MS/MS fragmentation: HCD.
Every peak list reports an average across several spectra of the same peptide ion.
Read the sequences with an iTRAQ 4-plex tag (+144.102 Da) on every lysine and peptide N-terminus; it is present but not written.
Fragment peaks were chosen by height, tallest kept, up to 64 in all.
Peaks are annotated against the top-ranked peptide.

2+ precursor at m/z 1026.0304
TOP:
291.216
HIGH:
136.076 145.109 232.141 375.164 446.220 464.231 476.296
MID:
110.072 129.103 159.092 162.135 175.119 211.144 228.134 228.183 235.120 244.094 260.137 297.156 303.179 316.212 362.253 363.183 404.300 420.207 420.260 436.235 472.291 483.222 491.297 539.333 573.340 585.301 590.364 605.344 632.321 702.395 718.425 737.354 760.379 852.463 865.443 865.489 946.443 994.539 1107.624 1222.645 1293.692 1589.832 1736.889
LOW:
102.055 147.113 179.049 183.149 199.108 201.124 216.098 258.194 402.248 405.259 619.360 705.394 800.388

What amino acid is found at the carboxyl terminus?
Lysine (K)

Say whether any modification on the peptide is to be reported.
Negative.

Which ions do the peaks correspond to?
291.216 y1 +K, 420.260 y2 +E, 491.297 y3 +A, 590.364 y4 +V, 705.394 y5 +D, 852.463 y6 +F, 260.137 b1 +D, 375.164 b2 +D, 585.301 b4 +PL, 800.388 b6 +TN, 402.248 y2-H2O, 573.340 y4-NH3, 232.141 a1, 102.055 E immonium, 145.109 whole tag

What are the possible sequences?
DDPLTNLNTAFDVAEK [0.99]

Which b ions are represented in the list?
b1, b2, b4 and b6.